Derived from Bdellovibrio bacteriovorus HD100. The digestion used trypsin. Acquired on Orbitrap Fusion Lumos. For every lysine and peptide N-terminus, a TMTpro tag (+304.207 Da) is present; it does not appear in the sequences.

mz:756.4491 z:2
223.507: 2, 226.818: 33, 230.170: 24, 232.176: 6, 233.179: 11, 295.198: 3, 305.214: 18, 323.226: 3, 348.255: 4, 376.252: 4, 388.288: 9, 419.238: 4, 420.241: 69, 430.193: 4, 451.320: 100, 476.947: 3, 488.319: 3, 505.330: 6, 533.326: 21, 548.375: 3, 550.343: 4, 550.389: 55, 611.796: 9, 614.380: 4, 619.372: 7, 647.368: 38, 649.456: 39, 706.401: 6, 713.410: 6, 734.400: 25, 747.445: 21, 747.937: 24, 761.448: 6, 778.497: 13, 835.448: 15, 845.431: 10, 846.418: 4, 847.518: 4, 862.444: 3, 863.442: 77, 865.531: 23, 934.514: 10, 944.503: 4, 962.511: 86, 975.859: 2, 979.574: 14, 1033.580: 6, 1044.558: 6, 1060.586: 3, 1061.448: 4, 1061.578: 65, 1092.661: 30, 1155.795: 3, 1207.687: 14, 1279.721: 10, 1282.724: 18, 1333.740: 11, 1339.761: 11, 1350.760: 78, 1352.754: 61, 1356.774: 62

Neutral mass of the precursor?
Taking the proton mass 1.00728 off the m/z and then multiplying by 2 gives 1510.884 Da.

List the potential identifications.
DLNSEVVK (almost certain, 99%)

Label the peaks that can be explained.
305.214 whole tag
420.241 b1
430.193 int NSEV
451.320 y1
505.330 a2
533.326 b2
550.389 y2
619.372 a3
647.368 b3
649.456 y3
706.401 a4
734.400 b4
747.445 precursor-H2O++
747.937 precursor-NH3++
778.497 y4
835.448 a5
845.431 b5-H2O
846.418 b5-NH3
847.518 y5-H2O
863.442 b5
865.531 y5
934.514 a6
944.503 b6-H2O
962.511 b6
979.574 y6
1033.580 a7
1044.558 b7-NH3
1061.578 b7
1092.661 y7

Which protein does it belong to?
Disulfide interchange protein (Bd0789, Q6MPQ8), residues 204 to 211.

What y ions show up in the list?
y1, y2, y3, y4, y5, y6 and y7.

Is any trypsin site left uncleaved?
Missed sites: 0.

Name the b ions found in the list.
b1, b2, b3, b4, b5, b6 and b7.